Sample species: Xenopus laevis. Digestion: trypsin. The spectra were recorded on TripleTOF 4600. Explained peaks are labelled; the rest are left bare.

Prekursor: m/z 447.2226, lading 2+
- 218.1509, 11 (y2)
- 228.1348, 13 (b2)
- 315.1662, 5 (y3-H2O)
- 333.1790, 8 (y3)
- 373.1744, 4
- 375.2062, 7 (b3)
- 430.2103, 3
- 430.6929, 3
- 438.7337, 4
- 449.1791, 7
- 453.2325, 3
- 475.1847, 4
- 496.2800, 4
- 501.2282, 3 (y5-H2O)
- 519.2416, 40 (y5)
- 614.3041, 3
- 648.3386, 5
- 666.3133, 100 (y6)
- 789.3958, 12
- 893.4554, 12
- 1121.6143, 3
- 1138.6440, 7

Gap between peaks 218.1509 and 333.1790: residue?
Gap of 115.0281 observed, consistent with residue mass 115.0269 for aspartate (D).

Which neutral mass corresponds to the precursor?
892.431 Da, obtained as 2 × (m/z − 1.00728).

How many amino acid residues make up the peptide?
Its length is 8 residues.

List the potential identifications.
{"NLFGEDAK": "99%"}

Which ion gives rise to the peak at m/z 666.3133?
The signal at m/z 666.3133 is annotated y6: the last 6 residues (FGEDAK), charge 1+.